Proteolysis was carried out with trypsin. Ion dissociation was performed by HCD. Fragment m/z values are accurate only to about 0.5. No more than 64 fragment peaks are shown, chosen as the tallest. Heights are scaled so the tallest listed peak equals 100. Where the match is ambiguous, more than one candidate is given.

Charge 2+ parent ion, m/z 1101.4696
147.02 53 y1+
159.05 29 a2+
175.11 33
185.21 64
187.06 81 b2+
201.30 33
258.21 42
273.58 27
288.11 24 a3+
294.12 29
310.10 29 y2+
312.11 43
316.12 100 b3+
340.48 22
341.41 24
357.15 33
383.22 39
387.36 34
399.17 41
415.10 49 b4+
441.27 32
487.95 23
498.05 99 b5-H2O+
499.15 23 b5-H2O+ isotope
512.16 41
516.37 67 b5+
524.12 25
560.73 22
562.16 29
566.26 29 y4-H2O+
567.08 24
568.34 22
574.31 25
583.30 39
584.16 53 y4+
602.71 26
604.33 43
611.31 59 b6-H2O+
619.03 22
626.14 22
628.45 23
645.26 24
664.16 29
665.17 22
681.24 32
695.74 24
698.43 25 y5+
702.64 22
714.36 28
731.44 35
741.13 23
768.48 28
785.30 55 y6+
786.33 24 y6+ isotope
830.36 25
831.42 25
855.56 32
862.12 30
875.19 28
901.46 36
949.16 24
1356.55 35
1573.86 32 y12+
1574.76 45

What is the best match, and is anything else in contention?
DAEVTIAFDYEYSNC(+57.02)NYK - very strong, 99%

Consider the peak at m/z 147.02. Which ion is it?
The peak at m/z 147.02 belongs to y1+, i.e. the last residue (K), charge 1+.